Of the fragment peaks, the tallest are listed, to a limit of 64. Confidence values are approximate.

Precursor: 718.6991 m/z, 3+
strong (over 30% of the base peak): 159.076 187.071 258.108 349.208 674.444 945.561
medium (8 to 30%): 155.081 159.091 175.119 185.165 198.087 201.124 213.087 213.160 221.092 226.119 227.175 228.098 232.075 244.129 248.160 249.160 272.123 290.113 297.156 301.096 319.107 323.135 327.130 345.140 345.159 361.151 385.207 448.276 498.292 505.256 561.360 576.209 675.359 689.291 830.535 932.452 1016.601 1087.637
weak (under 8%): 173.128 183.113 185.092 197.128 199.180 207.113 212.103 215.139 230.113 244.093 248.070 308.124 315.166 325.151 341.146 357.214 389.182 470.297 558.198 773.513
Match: DAASC[+57.0215]AIYGSAAAN[+0.9840]GVILVTTK - very strong
Chemical formula: C92H152N24O33S; Calculated monoisotopic mass: 2153.0674 Da; Error: +3.7 ppm; Order not shown by the fragments: D1-A2, C5-A6, Y8-A11, T21-K22
Fragment assignments:
187.071,b2
159.076,a2
349.208,y3
945.561,y9
258.108,b3
674.444,y6
561.360,y5
1016.601,y10
290.113,int(YGS-H2O)
185.165,int(VI-CO)
448.276,y4
689.291,b7
319.107,int(ASC[+57.0215])
576.209,b6
248.160,y2
272.123,int(N[+0.9840]GV)
385.207,int(N[+0.9840]GVI)
830.535,y8
213.160,int(VI)
201.124,int(VT)
345.159,int(C[+57.0215]AI)
221.092,int(YG)
327.130,b4-H2O
227.175,int(IL)
1087.637,y11
345.140,b4
301.096,int(ASC[+57.0215]-H2O)
232.075,int(C[+57.0215]A)
558.198,b6-H2O
199.180,int(IL-CO)
173.128,int(VT-CO)
244.093,int(AN[+0.9840]G)
248.070,int(SC[+57.0215])
230.113,a3
183.113,int(VT-H2O)
308.124,int(YGS)
773.513,y7

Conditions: Enzyme used for proteolysis: trypsin. The measurements used Q Exactive as the mass spectrometer and HCD for fragmentation.